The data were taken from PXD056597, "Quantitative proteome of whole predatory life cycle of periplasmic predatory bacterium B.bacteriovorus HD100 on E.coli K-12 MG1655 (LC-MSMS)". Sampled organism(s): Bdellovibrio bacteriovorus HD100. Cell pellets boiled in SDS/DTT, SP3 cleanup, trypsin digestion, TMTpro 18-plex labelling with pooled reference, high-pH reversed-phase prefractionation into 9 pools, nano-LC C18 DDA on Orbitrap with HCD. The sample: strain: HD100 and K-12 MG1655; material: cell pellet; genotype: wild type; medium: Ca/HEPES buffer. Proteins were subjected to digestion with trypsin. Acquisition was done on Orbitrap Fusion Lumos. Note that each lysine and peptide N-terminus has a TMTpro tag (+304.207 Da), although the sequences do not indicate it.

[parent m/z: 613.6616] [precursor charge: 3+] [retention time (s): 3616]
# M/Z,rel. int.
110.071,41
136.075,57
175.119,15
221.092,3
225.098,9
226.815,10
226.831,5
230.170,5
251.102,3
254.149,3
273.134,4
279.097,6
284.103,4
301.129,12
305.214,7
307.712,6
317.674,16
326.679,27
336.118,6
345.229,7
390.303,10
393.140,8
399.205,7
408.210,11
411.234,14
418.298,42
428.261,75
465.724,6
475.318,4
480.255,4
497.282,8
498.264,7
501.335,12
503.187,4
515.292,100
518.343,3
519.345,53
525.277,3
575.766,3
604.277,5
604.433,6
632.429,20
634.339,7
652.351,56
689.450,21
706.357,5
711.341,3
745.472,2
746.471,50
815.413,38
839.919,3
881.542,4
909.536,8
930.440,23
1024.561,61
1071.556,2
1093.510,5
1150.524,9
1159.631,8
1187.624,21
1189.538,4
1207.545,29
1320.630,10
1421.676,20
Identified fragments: y(5) = 515.292, y(4) = 428.261, b(7) = 1024.561, immonium Y = 136.075, y(6) = 652.351, b(2) = 519.345, b(5) = 746.471, b(1) = 418.298, immonium H = 110.071, y(7) = 815.413, y(11) = 1207.545, y(6)++ = 326.679, y(8) = 930.440, b(8) = 1187.624, b(4) = 689.450, y(13) = 1421.676, b(3) = 632.429, y(6)-H2O++ = 317.674, y(1) = 175.119, y(4)-NH3 = 411.234, int YH = 301.129, b(2)-H2O = 501.335, y(7)++ = 408.210, y(12) = 1320.630, a(1) = 390.303, int HS = 225.098, y(10) = 1150.524, y(5)-H2O = 497.282, int GGYD = 393.140, a(8) = 1159.631, b(6) = 909.536, y(7)-H2O++ = 399.205, y(5)-NH3 = 498.264, y(6)-H2O = 634.339, whole tag = 305.214, int GYD = 336.118, y(8)++ = 465.724, a(3) = 604.433, int YD = 279.097, y(11)++ = 604.277, b(10)++ = 706.357, y(9) = 1093.510, a(6) = 881.542, int YH-CO = 273.134, y(11)-H2O = 1189.538, int DYHS = 503.187, int PGV = 254.149, int YD-CO = 251.102, y(13)++ = 711.341, int GY = 221.092, y(10)++ = 575.766
Sequences that fit:
1) ITLGGYDYHSPGVR [99%]
Modified residues: only the fixed ones | Mass error: -1.0 ppm | Share of listed intensity explained: 95% | Taxon: Bdellovibrio bacteriovorus | Residues the ladder does not order: P11-V13